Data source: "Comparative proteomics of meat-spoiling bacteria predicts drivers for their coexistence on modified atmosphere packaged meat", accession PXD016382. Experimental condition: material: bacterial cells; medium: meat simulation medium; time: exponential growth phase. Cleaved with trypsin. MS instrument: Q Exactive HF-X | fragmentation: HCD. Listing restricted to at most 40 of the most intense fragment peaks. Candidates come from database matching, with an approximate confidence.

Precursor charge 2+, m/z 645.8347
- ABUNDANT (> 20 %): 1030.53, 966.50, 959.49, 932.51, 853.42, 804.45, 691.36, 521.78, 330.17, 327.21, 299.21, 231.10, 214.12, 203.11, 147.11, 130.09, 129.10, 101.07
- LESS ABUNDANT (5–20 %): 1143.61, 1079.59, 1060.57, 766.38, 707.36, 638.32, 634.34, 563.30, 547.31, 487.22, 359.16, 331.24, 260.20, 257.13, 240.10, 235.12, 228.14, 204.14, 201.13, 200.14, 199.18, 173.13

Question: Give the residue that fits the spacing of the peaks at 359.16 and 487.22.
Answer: The observed gap, 128.06, agrees with the residue mass of glutamine (Q), 128.06.

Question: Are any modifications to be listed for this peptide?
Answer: No, there is none to report.

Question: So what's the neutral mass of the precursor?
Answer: 1289.655 Da, where the mass equals 2 times (m/z − 1.00728).

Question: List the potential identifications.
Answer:
- TEQQLGATTWR [confident]

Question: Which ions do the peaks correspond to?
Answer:
m/z 101.07: imm(Q)
m/z 203.11: a2
m/z 231.10: b2
m/z 359.16: b3
m/z 487.22: b4
m/z 521.78: y9-H2O²⁺
m/z 563.30: y4
m/z 634.34: y5
m/z 691.36: y6
m/z 804.45: y7
m/z 932.51: y8
m/z 1060.57: y9

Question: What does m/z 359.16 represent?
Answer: Identity of m/z 359.16: b3 - the first 3 residues (TEQ), charge 1+.

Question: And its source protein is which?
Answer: PASTA domain-containing protein (KII88_03800, A0AB35FYF2, Leuconostoc gelidum), residues 391 to 401.

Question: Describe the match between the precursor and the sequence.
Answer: Theory gives m/z 645.8255; the error is then +14.3 ppm.

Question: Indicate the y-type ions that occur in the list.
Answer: y4, y5, y6, y7, y8 and y9.